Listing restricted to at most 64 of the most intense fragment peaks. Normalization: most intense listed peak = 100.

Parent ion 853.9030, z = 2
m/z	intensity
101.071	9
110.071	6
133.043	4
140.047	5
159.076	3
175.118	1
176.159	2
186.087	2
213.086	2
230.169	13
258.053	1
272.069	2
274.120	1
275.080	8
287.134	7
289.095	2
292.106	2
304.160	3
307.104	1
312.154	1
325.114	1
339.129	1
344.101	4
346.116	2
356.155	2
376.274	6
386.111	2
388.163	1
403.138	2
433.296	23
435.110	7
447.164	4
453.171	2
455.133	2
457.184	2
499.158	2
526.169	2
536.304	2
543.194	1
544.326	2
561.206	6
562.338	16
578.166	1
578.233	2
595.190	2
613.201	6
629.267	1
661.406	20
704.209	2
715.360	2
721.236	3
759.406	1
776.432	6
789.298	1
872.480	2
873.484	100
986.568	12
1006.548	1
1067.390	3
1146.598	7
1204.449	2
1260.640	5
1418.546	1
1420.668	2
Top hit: TGQC(+57.02)NC(+57.02)LPDVEGK(+229.16) (confidence 99%)
Modifications: carbamidomethylation on C4, carbamidomethylation on C6 and a TMT 6/10/11-plex tag on K13; Formula: C66[13C]4H116N19[15N]O25S2; Monoisotopic mass: 1705.7966 Da; Mass error: -3.0 ppm; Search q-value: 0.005; Protein: Laminin subunit beta-1 (NEMVEDRAFT_v1g187372, A7S9X8); Protein positions: 1032-1044; Taxon: Nematostella vectensis; Observed mass: 1705.791 Da
Peak assignments:
m/z 101.071: Imm-Q
m/z 133.043: Imm-C(cam)
m/z 159.076: b2
m/z 186.087: int GQ
m/z 213.086: int PD
m/z 230.169: intact tag
m/z 274.120: int C(+57.02)L
m/z 275.080: int C(+57.02)N
m/z 287.134: b3
m/z 289.095: int QC(+57.02)
m/z 312.154: int PDV
m/z 346.116: int GQC(+57.02)
m/z 376.274: y1
m/z 388.163: int NC(+57.02)L
m/z 403.138: int QC(+57.02)N
m/z 433.296: y2
m/z 435.110: int C(+57.02)NC(+57.02)
m/z 447.164: b4
m/z 543.194: b5-H2O
m/z 544.326: y3-H2O
m/z 561.206: b5
m/z 562.338: y3
m/z 661.406: y4
m/z 704.209: b6-NH3
m/z 721.236: b6
m/z 759.406: y5-NH3
m/z 776.432: y5
m/z 873.484: y6
m/z 986.568: y7
m/z 1146.598: y8
m/z 1260.640: y9
m/z 1420.668: y10

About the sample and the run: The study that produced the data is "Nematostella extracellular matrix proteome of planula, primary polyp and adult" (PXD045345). Sample organism: Nematostella vectensis. The sample: material: decellularized mesoglea (extracellular matrix). Digested with trypsin. Mass spectrometer used: Q Exactive.